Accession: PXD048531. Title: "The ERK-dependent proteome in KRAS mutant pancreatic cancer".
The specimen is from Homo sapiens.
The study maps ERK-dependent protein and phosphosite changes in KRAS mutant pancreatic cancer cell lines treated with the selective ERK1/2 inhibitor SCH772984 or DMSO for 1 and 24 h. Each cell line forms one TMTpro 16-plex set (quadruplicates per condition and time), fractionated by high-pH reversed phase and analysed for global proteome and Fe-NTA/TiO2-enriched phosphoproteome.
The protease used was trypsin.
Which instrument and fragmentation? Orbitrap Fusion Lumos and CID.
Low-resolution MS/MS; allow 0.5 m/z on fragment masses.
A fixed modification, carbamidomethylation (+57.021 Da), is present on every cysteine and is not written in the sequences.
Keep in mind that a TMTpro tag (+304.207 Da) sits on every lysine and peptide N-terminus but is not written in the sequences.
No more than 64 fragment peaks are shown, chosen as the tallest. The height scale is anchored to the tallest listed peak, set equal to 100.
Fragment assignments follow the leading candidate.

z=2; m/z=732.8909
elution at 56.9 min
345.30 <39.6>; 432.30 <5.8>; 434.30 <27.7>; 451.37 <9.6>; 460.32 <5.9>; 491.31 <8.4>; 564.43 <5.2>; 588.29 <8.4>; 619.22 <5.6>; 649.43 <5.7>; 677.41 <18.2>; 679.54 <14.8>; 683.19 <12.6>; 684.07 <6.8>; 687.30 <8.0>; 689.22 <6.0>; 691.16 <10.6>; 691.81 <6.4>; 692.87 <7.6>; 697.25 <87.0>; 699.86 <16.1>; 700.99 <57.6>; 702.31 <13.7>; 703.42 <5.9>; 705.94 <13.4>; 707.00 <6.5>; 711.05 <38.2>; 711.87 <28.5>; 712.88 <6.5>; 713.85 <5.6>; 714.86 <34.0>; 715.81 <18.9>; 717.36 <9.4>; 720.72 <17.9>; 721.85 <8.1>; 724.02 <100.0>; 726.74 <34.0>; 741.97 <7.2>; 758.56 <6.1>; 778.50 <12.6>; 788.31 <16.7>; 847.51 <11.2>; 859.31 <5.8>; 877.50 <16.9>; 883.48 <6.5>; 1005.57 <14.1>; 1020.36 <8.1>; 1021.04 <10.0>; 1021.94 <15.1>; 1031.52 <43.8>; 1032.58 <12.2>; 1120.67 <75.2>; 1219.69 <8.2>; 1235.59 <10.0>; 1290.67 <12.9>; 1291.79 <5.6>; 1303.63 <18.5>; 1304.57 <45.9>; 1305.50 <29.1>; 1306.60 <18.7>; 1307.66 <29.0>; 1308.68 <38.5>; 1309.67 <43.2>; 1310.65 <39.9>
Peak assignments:
y3 +VAR: 345.30
y4 +D: 460.32
y5 +Q: 588.29
y6 +V: 687.30
y7 +T: 788.31
y9 +GW: 1031.52
b1 +E: 434.30
b2 +G: 491.31
b3 +W: 677.41
b4 +T: 778.50
b5 +V: 877.50
b6 +Q: 1005.57
b7 +D: 1120.67
b8 +V: 1219.69
b9 +A: 1290.67
a3: 649.43
prec-H2O(2+): 724.02
y9 13C: 1032.58
b9 13C: 1291.79
Potential peptides:
#1 EGWTVQDVAR	99%
Molecular formula: C58[13C]7H102N16[15N]2O20; Precursor error: -1.4 ppm; Intensity explained: 35%; Bonds covered: 9 of 9; Precursor neutral mass: 1463.767 Da; Stretches of unproven order: none